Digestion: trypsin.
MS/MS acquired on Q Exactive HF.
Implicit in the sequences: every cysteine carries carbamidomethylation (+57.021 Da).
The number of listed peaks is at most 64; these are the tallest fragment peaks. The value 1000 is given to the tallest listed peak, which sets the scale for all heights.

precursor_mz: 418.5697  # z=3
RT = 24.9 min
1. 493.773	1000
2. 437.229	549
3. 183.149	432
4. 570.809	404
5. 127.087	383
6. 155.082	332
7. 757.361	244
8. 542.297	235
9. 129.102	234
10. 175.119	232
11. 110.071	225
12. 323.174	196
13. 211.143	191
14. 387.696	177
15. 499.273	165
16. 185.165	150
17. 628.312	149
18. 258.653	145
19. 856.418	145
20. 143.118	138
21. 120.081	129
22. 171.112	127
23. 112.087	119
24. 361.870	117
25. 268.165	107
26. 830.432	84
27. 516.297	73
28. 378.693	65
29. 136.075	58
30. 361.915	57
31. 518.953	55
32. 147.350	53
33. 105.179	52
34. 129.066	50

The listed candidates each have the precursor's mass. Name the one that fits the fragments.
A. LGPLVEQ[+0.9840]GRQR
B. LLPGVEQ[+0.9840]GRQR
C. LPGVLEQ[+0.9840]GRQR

Candidate A, LGPLVEQ[+0.9840]GRQR. Series b and y, matched ions: 11 for A, 7 for B and 9 for C.

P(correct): 95%
Marked peaks: y1 175.119 | y4 516.297 | y4^2+ 258.653 | y5^2+ 323.174 | y6^2+ 387.696 | y7^2+ 437.229 | y8^2+ 493.773 | y9^2+ 542.297 | y9^3+ 361.870 | y10^2+ 570.809 | b2 171.112 | b3 268.165 | y4-17 499.273 | y5-17 628.312 | y6-17 757.361 | y6-18^2+ 378.693 | y7-17 856.418 | a2 143.118 | GP-28 internal 127.087 | GP internal 155.082 | PL-28 internal 183.149 | PL internal 211.143 | immonium R-17 112.087